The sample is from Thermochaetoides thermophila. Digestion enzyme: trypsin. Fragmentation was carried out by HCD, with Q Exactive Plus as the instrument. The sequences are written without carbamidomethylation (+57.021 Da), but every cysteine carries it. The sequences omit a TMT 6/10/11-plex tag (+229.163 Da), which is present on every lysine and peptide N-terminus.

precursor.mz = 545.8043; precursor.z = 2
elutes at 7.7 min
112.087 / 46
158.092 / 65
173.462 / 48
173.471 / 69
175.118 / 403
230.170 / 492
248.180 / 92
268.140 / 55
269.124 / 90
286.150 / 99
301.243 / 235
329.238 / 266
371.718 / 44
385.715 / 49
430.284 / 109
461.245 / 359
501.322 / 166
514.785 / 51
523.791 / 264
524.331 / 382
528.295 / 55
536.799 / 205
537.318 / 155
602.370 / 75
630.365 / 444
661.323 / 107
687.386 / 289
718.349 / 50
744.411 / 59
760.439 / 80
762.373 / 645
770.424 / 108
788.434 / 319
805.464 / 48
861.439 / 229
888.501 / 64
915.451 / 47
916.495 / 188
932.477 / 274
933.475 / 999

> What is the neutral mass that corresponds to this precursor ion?
Applying (m/z − 1.00728) × 2 yields 1089.594 Da.

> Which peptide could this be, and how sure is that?
VTAEGTQR (near certain)

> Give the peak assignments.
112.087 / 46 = Imm-R-NH3
158.092 / 65 = y1-NH3
173.462 / 48 = n/a
173.471 / 69 = n/a
175.118 / 403 = y1
230.170 / 492 = cleaved tag
248.180 / 92 = n/a
268.140 / 55 = n/a
269.124 / 90 = n/a
286.150 / 99 = y2-NH3
301.243 / 235 = a1
329.238 / 266 = b1
371.718 / 44 = n/a
385.715 / 49 = n/a
430.284 / 109 = b2
461.245 / 359 = y4
501.322 / 166 = b3
514.785 / 51 = n/a
523.791 / 264 = n/a
524.331 / 382 = n/a
528.295 / 55 = n/a
536.799 / 205 = p-H2O++
537.318 / 155 = n/a
602.370 / 75 = a4
630.365 / 444 = b4
661.323 / 107 = y6
687.386 / 289 = b5
718.349 / 50 = n/a
744.411 / 59 = n/a
760.439 / 80 = a6
762.373 / 645 = y7
770.424 / 108 = b6-H2O
788.434 / 319 = b6
805.464 / 48 = n/a
861.439 / 229 = n/a
888.501 / 64 = a7
915.451 / 47 = n/a
916.495 / 188 = b7
932.477 / 274 = n/a
933.475 / 999 = n/a

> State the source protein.
Single-stranded DNA-binding protein (CTHT_0025560, G0S604, Chaetomium thermophilum), residues 107 to 114.

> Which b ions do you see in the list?
b1, b2, b3, b4, b5, b6 and b7.

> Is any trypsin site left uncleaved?
It has none.